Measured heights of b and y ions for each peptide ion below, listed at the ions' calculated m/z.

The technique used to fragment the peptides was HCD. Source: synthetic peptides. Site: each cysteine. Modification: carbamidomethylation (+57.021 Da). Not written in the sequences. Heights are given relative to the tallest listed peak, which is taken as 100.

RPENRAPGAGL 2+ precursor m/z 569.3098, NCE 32
132.102,12 = y1
189.123,28 = y2
254.161,23 = b2
260.160,6 = y3
317.182,3 = y4
327.178,19 = b5++
362.696,17 = b6++
383.204,37 = b3
414.235,68 = y5
439.733,5 = b8++
475.252,9 = b9++
485.272,18 = y6
491.259,18 = y10++
497.247,6 = b4
503.762,18 = b10++
641.373,5 = y7
653.348,10 = b5
724.385,8 = b6
755.416,50 = y8
884.458,18 = y9
981.511,100 = y10

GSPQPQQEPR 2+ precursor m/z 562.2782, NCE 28
145.061,1 = b2
175.119,1 = y1
242.114,1 = b3
272.172,5 = y2
370.172,6 = b4
377.696,7 = y6++
401.214,2 = y3
441.725,1 = y7++
467.225,1 = b5
490.251,100 = y8++
529.273,2 = y4
533.767,2 = y9++
595.283,1 = b6
657.331,1 = y5
723.342,1 = b7
754.384,71 = y6
852.385,1 = b8
882.443,4 = y7
979.496,3 = y8

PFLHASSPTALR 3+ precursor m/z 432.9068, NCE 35
175.119,73 = y1
245.128,31 = b2
248.139,58 = b4++
279.174,47 = y5++
283.658,27 = b5++
288.203,11 = y2
327.174,22 = b6++
358.213,16 = b3
359.240,35 = y3
419.216,9 = b8++
460.288,71 = y4
470.254,42 = y9++
495.271,34 = b4
557.341,100 = y5
600.330,11 = y11++
644.373,36 = y6
731.405,43 = y7
740.373,13 = b7
802.442,29 = y8
939.501,8 = y9

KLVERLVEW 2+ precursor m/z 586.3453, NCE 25
205.097,38 = y1
242.186,14 = b2
334.140,12 = y2
341.255,4 = b3
419.779,8 = b7++
470.297,7 = b4
484.300,71 = b8++
702.393,7 = y5
739.482,6 = b6
831.436,21 = y6
838.551,43 = b7
930.504,100 = y7
967.594,40 = b8
1043.588,89 = y8

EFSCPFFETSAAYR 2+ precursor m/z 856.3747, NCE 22
175.119,4 = y1
277.118,9 = b2
338.182,7 = y2
364.150,5 = b3
409.219,9 = y3
480.257,6 = y4
524.181,16 = b4
567.289,10 = y5
594.788,37 = y10++
621.234,2 = b5
668.336,18 = y6
674.803,28 = y11++
718.319,14 = y12++
768.302,4 = b6
791.853,2 = y13++
797.379,27 = y7
915.371,4 = b7
944.447,21 = y8
1044.413,3 = b8
1091.516,7 = y9
1145.461,1 = b9
1188.568,100 = y10
1232.493,1 = b10
1303.530,1 = b11
1348.599,5 = y11
1374.567,2 = b12
1435.631,10 = y12
1537.630,1 = b13

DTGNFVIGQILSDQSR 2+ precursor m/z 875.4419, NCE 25
175.119,3 = y1
217.082,6 = b2
262.151,7 = y2
274.103,1 = b3
388.146,16 = b4
390.210,11 = y3
505.237,13 = y4
535.215,43 = b5
558.804,1 = y10++
592.269,45 = y5
608.338,2 = y11++
634.283,45 = b6
681.872,3 = y12++
705.353,38 = y6
738.894,1 = y13++
747.367,23 = b7
767.405,3 = y14++
804.389,4 = b8
817.928,1 = y15++
818.437,21 = y7
932.447,6 = b9
946.495,12 = y8
1003.517,100 = y9
1045.531,8 = b10
1116.601,75 = y10
1158.615,4 = b11
1215.669,28 = y11
1245.647,1 = b12
1360.674,1 = b13
1362.738,7 = y12
1476.781,1 = y13
1488.733,1 = b14
1533.802,1 = y14
1575.765,1 = b15

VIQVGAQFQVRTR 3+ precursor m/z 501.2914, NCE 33
175.119,5 = y1
213.160,11 = b2
276.167,2 = y2
341.218,9 = b3
403.735,5 = y6++
432.268,1 = y3
467.764,9 = y7++
503.283,8 = y8++
531.336,1 = y4
531.794,63 = y9++
581.328,62 = y10++
645.357,100 = y11++
659.395,1 = y5
701.899,10 = y12++
806.463,2 = y6
934.522,1 = y7
1005.559,1 = y8
1062.580,2 = y9

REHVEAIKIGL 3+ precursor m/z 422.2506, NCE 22
132.102,8 = y1
189.123,8 = y2
212.109,8 = b3++
261.643,26 = b4++
286.151,2 = b2
302.207,4 = y3
326.164,49 = b5++
361.683,11 = b6++
421.771,100 = y8++
423.210,79 = b3
430.302,12 = y4
482.272,4 = b8++
522.278,10 = b4
538.814,5 = b9++
543.386,10 = y5
567.325,5 = b10++
614.424,38 = y6
651.321,3 = b5
722.358,2 = b6
743.466,32 = y7
835.442,7 = b7
842.535,2 = y8